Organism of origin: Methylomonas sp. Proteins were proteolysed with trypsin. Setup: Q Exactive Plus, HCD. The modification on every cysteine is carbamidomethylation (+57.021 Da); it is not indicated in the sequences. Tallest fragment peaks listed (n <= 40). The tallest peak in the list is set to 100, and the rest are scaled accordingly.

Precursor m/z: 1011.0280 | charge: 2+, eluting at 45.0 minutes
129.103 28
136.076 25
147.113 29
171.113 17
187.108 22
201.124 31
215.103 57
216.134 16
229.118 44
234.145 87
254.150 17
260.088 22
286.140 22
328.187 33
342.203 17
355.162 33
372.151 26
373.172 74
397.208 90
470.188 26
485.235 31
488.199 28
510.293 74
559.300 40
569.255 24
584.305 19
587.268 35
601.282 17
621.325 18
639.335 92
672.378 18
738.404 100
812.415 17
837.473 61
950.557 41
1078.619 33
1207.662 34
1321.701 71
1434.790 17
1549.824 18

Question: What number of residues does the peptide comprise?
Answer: Residue count: 18.

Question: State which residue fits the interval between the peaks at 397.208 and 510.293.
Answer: A residue mass of 113.084, that of leucine or isoleucine (L/I), matches the observed gap of 113.085.

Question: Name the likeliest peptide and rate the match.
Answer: VDLGSDINEQLVVELYSK
Estimated confidence: 0.99

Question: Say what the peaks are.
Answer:
  129.103 y1-H2O
  136.076 Y immonium
  147.113 y1
  171.113 int. LG
  187.108 a2
  201.124 int. DL-CO
  215.103 b2
  216.134 y2-H2O
  229.118 int. DL
  234.145 y2
  260.088 int. GSD
  286.140 int. DLG
  328.187 b3
  342.203 int. VEL
  372.151 int. NEQ
  373.172 int. DLGS
  397.208 y3
  485.235 int. INEQ
  510.293 y4
  569.255 b6-H2O
  587.268 b6
  621.325 y5-H2O
  639.335 y5
  738.404 y6
  837.473 y7
  950.557 y8
  1078.619 y9
  1207.662 y10
  1321.701 y11
  1434.790 y12
  1549.824 y13

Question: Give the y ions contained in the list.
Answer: y1, y2, y3, y4, y5, y6, y7, y8, y9, y10, y11, y12 and y13.

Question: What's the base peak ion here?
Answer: Assignment for m/z 738.404: y6, i.e. the last 6 residues (VELYSK), charge 1+.